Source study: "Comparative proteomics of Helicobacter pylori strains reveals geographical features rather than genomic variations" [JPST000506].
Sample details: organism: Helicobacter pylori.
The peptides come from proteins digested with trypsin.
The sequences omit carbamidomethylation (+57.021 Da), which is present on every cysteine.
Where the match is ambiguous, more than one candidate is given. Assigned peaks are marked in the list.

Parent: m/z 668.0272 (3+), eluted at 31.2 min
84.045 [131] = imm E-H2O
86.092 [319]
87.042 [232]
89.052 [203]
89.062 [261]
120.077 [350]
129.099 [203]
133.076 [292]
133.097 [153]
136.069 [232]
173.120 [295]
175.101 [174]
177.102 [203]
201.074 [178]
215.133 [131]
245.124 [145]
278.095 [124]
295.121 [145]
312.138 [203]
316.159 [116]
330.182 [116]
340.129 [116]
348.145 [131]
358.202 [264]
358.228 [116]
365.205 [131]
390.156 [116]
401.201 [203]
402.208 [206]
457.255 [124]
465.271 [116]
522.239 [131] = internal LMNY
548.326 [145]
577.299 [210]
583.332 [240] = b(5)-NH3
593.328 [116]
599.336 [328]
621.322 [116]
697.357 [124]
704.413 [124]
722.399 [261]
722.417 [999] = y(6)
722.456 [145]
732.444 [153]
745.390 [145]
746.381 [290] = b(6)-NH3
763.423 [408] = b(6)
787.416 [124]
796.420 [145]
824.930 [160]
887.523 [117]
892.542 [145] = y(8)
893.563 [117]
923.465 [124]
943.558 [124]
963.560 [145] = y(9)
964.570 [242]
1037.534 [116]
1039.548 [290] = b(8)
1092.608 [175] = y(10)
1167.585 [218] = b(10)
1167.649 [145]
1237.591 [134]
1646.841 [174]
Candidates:
  KILMNYFEAGLPFLAFK (prob. 90%)
Modifications: none; Molecular formula: C99H148N20O22S; Matched intensity: 26%; Cleavages seen: 6 of 16; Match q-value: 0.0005; Protein match: Ribonucleoside-diphosphate reductase subunit alpha (nrdA, P55982); Residues: 389-405; Order not shown by the fragments: K1-Y6, P12-K17